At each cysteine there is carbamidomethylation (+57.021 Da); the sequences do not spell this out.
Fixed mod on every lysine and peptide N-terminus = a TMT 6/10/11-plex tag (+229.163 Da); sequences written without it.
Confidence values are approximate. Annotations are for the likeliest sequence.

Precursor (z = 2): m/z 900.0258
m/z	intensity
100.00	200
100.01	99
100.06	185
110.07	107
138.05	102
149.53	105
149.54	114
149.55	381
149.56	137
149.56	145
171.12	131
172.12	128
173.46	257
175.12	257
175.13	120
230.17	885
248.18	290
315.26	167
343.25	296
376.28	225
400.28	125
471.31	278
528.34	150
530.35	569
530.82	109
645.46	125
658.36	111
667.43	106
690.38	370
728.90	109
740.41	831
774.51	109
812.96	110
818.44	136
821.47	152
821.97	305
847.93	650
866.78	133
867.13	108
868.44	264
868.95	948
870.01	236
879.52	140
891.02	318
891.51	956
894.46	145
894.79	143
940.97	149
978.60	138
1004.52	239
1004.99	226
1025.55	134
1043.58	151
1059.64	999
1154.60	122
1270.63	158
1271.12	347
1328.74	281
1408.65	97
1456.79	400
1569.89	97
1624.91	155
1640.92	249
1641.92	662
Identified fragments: 175.12 = y1 +R | 645.46 = y3 +IK | 774.51 = y4 +E | 1059.64 = y7 +GVE | 1328.74 = y10 +GPD | 1456.79 = y12 +GA | 728.90 = y12(2+) | 343.25 = b1 +L | 400.28 = b2 +G | 471.31 = b3 +A | 528.34 = b4 +G | 740.41 = b6 +PD | 1025.55 = b9 +GVE | 812.96 = b12(2+) +EIK | 315.26 = a1 | 891.02 = precursor-H2O(2+) | 891.51 = precursor-NH3(2+) | 230.17 = tag ion
Sequence: LGAGPDGVEEIKR
Certainty: 0.99
Alternatives: n/a
Monoisotopic mass: 1798.0354 Da | Explained intensity: 39% | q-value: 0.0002 | Protein match: Ribosomal protein S6 kinase alpha-3 (RPS6KA3, P51812) | Residues: 311-323 | Taxon: Homo sapiens | Observed mass: 1798.037 Da | Stretches of unproven order: P5-D6, G7-E9, I11-K12

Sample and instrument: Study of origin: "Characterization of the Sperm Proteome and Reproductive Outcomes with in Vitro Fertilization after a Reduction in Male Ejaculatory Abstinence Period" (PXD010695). Sample: Homo sapiens. Recorded for this sample: material: sperm from semen; clinical group: normal. Digestion of the proteins employed trypsin. Peptides were fragmented with HCD and the spectra were recorded on Orbitrap Fusion.